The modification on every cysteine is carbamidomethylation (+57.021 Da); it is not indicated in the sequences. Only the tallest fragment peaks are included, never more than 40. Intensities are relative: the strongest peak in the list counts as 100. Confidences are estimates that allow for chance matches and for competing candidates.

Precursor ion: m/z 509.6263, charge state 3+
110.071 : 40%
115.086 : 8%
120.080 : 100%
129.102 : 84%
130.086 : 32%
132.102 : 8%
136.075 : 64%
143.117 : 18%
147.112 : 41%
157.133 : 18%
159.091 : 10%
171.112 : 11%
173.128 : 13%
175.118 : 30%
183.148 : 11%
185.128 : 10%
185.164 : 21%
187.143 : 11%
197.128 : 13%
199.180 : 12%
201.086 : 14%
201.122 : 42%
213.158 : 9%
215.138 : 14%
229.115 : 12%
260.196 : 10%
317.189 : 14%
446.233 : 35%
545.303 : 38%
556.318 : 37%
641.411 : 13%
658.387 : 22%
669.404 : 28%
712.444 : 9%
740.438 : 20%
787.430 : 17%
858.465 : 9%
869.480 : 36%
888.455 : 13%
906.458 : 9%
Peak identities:
- 175.12: y1 +R
- 317.19: y3 +AA
- 446.23: y4 +E
- 545.30: y5 +V
- 658.39: y6 +L
- 787.43: y7 +E
- 858.47: y8 +A
- 556.32: b6
- 669.40: b7 +L
- 740.44: b8 +A
- 869.48: b9 +E
- 641.41: a7
- 712.44: a8
Match: RLTGAGLAELVEAAR 0.99
Modified residues: none
Formula: C65H115N21O21
Precursor mass error: -0.4 ppm

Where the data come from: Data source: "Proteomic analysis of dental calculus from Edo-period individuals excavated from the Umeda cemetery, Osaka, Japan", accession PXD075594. Recorded for this sample: organism: Homo sapiens; material: dental calculus (archaeological). The digest was prepared with trypsin. Acquired on Q Exactive Plus with HCD.